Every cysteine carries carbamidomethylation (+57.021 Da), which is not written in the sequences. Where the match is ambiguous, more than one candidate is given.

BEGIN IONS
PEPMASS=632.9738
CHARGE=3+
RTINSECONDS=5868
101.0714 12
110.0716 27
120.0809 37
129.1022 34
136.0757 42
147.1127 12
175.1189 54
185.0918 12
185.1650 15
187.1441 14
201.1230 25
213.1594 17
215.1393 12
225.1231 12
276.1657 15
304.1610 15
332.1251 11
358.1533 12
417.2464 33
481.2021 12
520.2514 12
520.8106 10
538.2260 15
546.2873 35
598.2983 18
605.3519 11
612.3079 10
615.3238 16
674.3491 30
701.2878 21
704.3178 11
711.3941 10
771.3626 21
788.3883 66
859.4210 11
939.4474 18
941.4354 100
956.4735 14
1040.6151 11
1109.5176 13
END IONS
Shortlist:
#1 [Formyl]-IVYGHLDDPANQEIER (fair, 75%)
Fragment annotation:
941.44	b8
788.39	y6
175.12	y1
136.08	imm(Y)
546.29	y4
417.25	y3
674.35	y5
110.07	imm(H)
771.36	y6-NH3
598.30	b5
939.45	y8-NH3
213.16	a2
304.16	y2
956.47	y8
1109.52	b10
481.20	internal-HLDD
358.15	internal-YGH
101.07	imm(Q)
859.42	y7

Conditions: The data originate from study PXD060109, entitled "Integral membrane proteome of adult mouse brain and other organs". Organism: Mus musculus. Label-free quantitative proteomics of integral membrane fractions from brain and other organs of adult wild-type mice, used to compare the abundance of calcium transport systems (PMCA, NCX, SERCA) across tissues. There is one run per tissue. Recorded for this sample: genotype: wild type; material: skeletal muscle; extract: integral membrane fraction (carbonate-extracted); time: adult. Proteolytic enzyme: trypsin.